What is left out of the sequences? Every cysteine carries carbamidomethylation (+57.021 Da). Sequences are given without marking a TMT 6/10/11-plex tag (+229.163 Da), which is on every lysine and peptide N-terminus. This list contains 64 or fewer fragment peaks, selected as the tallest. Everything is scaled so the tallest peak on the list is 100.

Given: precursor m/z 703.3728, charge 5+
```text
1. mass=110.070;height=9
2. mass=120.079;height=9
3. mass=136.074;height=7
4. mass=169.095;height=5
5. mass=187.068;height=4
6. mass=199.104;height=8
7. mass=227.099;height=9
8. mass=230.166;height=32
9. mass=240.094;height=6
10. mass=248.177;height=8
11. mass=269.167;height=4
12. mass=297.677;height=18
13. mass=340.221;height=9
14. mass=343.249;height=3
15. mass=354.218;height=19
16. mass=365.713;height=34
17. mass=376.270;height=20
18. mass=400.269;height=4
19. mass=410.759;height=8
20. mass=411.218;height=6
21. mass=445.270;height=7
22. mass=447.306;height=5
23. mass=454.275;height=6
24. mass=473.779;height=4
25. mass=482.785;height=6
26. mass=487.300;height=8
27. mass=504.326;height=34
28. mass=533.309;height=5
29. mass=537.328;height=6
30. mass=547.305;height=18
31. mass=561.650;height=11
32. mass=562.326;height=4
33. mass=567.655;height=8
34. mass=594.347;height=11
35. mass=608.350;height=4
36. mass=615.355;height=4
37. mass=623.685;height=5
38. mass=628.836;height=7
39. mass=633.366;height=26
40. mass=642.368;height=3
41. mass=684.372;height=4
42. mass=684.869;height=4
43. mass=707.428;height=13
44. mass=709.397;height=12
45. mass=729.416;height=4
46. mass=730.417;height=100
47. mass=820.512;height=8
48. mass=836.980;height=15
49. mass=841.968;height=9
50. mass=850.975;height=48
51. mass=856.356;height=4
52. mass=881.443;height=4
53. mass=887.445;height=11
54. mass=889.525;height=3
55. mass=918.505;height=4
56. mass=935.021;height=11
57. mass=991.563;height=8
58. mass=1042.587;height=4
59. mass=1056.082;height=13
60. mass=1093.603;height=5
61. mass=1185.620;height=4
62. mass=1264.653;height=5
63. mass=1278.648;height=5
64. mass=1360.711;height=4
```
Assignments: 376.270 (y(1) +K); 504.326 (y(2) +Q); 633.366 (y(3) +E); 730.417 (y(4) +P); 365.713 (y(4)^2); 343.249 (b(1) +L); 400.269 (b(2) +G); 537.328 (b(3) +H); 269.167 (b(3)^2); 594.347 (b(4) +G); 297.677 (b(4)^2); 707.428 (b(5) +L); 354.218 (b(5)^2); 820.512 (b(6) +L); 410.759 (b(6)^2); 454.275 (b(7)^2 +S); 482.785 (b(8)^2 +G); 1093.603 (b(9) +E); 547.305 (b(9)^2); 628.836 (b(10)^2 +Y); 850.975 (b(12)^2 +SK); 567.655 (b(12)^3); 935.021 (b(14)^2 +PA); 623.685 (b(14)^3); 991.563 (b(15)^2 +L); 1056.082 (b(16)^2 +E); 1185.620 (b(19)^2 +SGD); 1278.648 (b(21)^2 +GE); 487.300 (y(2)-17); 615.355 (y(3)-18); 889.525 (b(7)-18); 445.270 (b(7)-18^2); 473.779 (b(8)-18^2); 841.968 (b(12)-18^2); 169.095 (int. PA); 187.068 (int. GE); 199.104 (int. PE-28); 227.099 (int. PE); 411.218 (int. PALE); 608.350 (int. YSK); 110.070 (H immonium); 136.074 (Y immonium); 230.166 (tag ion)
Putative IDs:
  LGHGLLSGEYSKPALESGDGEQVPEQK (99%)
PTMs: only the fixed ones
Molecular formula: C146[13C]12H253N36[15N]3O50
Calculated monoisotopic mass: 3511.8767 Da
Precursor error: -14.0 ppm
Backbone bonds with an ion: 20 of 26
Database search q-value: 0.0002
Residues whose order the peaks leave open: S11-K12, P13-A14, S17-D19, G20-E21, Q22-V23

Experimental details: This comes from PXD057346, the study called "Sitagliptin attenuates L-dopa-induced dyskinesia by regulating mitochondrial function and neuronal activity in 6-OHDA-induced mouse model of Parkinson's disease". Species sampled: Mus musculus. Conditions of this sample: run type: fraction series; material: striatum; mixed conditions: vehicle + L-dopa and sitagliptin + L-dopa; fraction: fraction 03. Digestion enzyme: trypsin. MS instrument: Orbitrap Exploris 240 | fragmentation: HCD.